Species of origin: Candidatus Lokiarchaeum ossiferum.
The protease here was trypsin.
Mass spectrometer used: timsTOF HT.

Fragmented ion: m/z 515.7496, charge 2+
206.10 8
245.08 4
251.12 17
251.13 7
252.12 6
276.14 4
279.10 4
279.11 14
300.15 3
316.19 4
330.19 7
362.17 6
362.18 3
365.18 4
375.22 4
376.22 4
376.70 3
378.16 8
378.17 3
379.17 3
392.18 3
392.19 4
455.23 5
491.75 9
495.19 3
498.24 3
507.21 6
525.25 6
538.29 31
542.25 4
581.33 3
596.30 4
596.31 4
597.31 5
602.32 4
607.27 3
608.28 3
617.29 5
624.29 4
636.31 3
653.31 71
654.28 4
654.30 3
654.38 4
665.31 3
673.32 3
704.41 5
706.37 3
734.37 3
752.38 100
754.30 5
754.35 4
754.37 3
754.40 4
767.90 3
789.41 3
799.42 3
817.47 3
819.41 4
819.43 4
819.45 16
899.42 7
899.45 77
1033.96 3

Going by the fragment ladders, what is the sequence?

The precursor has m/z 515.7496 and charge 2+, which gives a neutral mass of 1029.485 Da.

y ladder, read from the C-terminal end, beginning with water plus a proton (19.018):
y? 375.22: +356.20 = an unresolved gap
y? 538.29: +163.07 = Y
y? 653.31: +115.02 = D
y? 752.38: +99.07 = V
y? 899.45: +147.07 = F
What remains between the final y ion and the whole peptide (MH+)? 131.04 = M

These singly charged ions give only part of the sequence: MFVDY<356.20>.

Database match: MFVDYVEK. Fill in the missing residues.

The gap of 356.20 is VEK, calculated 356.206.
Total: 1029.484 Da calculated, 1029.485 Da from the precursor.

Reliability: almost certain, 99%
Peaks accounted for: 251.12 = a2 | 279.11 = b2 | 375.22 = y3 | 376.70 = y6++ | 378.16 = internal VDY | 392.18 = internal YVE | 507.21 = internal DYVE | 538.29 = y4 | 653.31 = y5 | 734.37 = y6-H2O | 752.38 = y6 | 899.45 = y7